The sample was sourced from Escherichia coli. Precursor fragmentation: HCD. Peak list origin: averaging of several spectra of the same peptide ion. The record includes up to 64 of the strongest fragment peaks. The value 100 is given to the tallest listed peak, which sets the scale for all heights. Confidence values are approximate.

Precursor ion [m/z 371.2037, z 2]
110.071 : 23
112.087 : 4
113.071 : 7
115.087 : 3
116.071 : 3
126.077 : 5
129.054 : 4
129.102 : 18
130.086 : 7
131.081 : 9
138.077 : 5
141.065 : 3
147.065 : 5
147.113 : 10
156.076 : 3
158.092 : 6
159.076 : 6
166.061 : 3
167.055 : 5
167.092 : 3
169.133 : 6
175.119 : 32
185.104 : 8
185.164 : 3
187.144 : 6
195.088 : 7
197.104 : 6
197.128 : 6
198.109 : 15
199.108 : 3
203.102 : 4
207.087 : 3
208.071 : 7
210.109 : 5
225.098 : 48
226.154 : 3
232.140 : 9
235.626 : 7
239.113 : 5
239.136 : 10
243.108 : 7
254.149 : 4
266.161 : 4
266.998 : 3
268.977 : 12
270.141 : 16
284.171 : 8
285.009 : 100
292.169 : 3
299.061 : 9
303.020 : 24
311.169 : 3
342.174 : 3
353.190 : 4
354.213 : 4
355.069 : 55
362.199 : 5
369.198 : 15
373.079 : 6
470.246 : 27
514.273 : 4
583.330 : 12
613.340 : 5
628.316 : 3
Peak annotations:
* 175.119 = y1 +R
* 232.140 = y2 +G
* 369.198 = y3 +H
* 470.246 = y4 +T
* 235.626 = y4^2+
* 583.330 = y5 +L
* 292.169 = y5^2+
* 159.076 = b2 +GT
* 158.092 = y1-NH3
* 141.065 = b2-H2O
* 254.149 = b3-H2O
* 131.081 = a2
* 362.199 = parent-H2O^2+
* 110.071 = imm. H
* 112.087 = imm. R-NH3
Match: GTLTHGR (99%)
Modifications: none | Elemental formula: C30H52N12O10 | Monoisotopic mass: 740.3929 Da | Bond coverage: 5 of 6